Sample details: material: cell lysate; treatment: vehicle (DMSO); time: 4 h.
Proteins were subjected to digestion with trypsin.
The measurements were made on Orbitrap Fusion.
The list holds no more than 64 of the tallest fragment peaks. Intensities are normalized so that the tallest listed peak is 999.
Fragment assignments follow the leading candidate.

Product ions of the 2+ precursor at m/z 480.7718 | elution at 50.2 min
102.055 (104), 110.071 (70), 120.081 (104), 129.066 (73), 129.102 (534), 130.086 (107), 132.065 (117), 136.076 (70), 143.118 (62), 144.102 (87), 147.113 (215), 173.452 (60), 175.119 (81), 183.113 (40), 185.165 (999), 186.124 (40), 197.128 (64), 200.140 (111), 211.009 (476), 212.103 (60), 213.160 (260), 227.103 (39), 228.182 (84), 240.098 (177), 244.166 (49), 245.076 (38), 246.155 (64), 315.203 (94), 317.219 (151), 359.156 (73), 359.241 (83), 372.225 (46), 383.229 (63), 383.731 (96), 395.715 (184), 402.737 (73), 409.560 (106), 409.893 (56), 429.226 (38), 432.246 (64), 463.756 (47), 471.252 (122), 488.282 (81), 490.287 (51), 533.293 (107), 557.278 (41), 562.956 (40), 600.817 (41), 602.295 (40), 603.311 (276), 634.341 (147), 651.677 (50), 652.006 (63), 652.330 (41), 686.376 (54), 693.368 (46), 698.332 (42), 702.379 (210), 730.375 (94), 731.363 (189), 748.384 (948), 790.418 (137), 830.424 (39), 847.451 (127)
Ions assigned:
185.165,a2
748.384,y7
129.102,y1-H2O
213.160,b2
147.113,y1
731.363,y7-NH3
317.219,y3
634.341,y6
847.451,y8
130.086,y1-NH3
533.293,y5
730.375,y7-H2O
432.246,y4
830.424,y8-NH3
Candidate: LVNTTDGLK
Estimated probability: 99%
PTMs: none; Formula: C41H73N11O15; Monoisotopic mass: 959.5288 Da; Precursor mass error: +0.3 ppm; Neutral mass: 959.529 Da; Stretches of unproven order: G7-L8